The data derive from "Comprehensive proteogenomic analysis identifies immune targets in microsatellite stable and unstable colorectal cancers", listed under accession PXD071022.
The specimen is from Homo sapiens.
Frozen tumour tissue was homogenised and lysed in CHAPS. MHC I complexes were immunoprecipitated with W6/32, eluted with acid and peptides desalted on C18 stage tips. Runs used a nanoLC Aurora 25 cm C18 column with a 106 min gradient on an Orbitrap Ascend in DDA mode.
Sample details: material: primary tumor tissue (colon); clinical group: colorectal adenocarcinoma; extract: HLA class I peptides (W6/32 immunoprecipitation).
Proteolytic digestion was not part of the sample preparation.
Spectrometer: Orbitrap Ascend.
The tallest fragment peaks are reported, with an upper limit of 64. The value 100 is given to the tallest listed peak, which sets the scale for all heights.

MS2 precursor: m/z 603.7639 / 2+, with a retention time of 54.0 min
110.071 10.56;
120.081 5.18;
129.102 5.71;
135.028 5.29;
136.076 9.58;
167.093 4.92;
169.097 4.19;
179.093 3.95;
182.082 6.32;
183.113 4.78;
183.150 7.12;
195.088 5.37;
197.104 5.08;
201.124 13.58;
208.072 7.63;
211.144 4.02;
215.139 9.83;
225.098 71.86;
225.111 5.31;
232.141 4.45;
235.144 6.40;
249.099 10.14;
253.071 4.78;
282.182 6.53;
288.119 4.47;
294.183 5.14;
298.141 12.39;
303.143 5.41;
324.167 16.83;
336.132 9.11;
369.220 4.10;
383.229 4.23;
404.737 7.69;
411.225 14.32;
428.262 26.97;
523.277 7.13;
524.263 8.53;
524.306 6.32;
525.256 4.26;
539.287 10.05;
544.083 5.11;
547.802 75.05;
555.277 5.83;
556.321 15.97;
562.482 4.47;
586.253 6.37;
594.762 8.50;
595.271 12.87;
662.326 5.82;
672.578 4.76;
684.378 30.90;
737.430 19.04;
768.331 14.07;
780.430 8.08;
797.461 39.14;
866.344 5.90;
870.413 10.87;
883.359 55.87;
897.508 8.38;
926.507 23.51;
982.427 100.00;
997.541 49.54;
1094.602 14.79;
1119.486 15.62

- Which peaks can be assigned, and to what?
  524.263 -> y3 +YRW, 768.331 -> y5 +DE, 883.359 -> y6 +D, 982.427 -> y7 +V, 1119.486 -> y8 +H, 225.098 -> b2 +SH, 324.167 -> b3 +V, 197.104 -> a2, 594.762 -> p-H2O++, 110.071 -> immonium H, 136.076 -> immonium Y

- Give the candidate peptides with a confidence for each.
  SHVDDEYRW
ID confidence: almost certain
Looks chimeric with: LPAELQQPVGR (2+), giving 211.144 -> b2, 232.141 -> y2, 282.182 -> b3, 411.225 -> b4, 428.262 -> y4, 524.306 -> b5, 556.321 -> y5, 684.378 -> y6, 780.430 -> b7, 797.461 -> y7, 926.507 -> y8, 997.541 -> y9, 1094.602 -> y10